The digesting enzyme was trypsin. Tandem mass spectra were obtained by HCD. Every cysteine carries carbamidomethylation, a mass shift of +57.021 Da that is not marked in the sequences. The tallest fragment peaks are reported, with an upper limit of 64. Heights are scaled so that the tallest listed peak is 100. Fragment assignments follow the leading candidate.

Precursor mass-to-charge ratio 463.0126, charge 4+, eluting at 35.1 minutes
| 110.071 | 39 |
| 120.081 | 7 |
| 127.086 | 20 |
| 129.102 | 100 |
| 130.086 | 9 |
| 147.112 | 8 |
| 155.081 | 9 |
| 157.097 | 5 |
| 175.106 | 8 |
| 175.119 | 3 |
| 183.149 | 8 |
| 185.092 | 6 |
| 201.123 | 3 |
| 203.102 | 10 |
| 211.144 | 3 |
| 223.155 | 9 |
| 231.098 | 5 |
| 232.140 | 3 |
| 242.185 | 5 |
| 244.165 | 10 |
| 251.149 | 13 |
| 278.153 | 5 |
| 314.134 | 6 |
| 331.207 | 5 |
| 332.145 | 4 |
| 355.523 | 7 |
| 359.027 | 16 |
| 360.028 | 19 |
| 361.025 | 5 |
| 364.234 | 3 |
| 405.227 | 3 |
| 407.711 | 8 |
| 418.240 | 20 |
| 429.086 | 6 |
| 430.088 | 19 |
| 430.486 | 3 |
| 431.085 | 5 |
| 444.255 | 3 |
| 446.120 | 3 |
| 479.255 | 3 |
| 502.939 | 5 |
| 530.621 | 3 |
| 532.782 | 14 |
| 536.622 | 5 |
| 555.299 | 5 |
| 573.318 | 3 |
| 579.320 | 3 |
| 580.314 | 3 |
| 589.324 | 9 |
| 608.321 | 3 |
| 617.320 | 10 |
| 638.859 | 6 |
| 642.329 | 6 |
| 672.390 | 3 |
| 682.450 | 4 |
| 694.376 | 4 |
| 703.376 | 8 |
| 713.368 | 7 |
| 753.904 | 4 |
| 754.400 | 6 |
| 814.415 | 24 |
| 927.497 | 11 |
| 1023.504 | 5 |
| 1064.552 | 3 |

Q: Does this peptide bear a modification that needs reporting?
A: The answer is no.

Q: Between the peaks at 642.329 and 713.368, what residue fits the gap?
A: The match is alanine (A): gap 71.039, residue mass 71.037.

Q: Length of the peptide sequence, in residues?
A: Residue count: 17.

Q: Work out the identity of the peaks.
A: 175.12 [y1] | 232.14 [y2] | 331.21 [y3] | 418.24 [y4] | 555.30 [y5] | 278.15 [y5++] | 642.33 [y6] | 713.37 [y7] | 814.42 [y8] | 407.71 [y8++] | 927.50 [y9] | 1064.55 [y10] | 532.78 [y10++] | 355.52 [y10+++] | 589.32 [y11++] | 638.86 [y12++] | 703.38 [y13++] | 753.90 [y14++] | 502.94 [y14+++] | 536.62 [y15+++] | 579.32 [y16+++] | 242.19 [b2] | 573.32 [b5] | 672.39 [b6] | 580.31 [y11-H2O++] | 694.38 [y13-H2O++] | 314.13 [int TTE-H2O] | 332.15 [int TTE] | 364.23 [int LHI] | 110.07 [immonium H] | 754.40 [y14++ M+1]

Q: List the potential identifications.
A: IKTTEVLHITASHSVGR
Chance of being right: 99%

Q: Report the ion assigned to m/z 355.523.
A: The peak at m/z 355.523 is y10+++: the last 10 residues (HITASHSVGR), charge 3+.